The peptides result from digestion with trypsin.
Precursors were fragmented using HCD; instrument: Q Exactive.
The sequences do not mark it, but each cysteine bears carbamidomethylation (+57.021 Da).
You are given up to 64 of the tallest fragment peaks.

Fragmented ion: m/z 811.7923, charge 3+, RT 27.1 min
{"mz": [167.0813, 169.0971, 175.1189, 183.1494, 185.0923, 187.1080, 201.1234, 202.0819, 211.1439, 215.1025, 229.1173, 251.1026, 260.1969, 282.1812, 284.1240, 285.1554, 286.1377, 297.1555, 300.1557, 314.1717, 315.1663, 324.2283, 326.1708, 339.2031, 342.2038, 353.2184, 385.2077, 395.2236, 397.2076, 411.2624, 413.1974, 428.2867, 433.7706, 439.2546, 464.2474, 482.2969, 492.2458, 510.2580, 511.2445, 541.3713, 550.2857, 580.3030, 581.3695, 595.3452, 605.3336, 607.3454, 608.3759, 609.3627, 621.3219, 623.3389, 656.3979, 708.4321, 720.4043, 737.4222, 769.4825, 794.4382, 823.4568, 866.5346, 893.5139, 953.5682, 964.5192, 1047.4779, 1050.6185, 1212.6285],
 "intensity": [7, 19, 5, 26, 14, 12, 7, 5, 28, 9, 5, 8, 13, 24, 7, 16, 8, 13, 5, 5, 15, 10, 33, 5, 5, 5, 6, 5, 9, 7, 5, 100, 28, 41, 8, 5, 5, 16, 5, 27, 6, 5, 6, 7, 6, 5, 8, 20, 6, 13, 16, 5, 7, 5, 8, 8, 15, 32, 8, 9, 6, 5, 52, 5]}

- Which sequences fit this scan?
  GVQPLLDAVVDYLPSPLDIPAIK
Match probability: 0.99

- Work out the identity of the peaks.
  428.29 y4
1050.62 y10
439.25 int. PLLD
326.17 int. PLD
866.53 y8
433.77 y8^2
541.37 y5
282.18 int. IPA
609.36 int. PLLDAV
285.16 b3
656.40 y6
510.26 int. PSPLD
623.34 int. PSPLDI
260.20 y2
324.23 int. PLL
397.21 int. DIPA
953.57 y9
769.48 y7
608.38 b6
893.51 b9
794.44 b8
286.14 int. DAV
411.26 y4-17
385.21 int. DAVV
342.20 int. LLD
339.20 int. QPL
314.17 int. VVD
607.35 int. PLDIPA
300.16 int. LDA

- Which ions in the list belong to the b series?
  b3, b6, b8 and b9.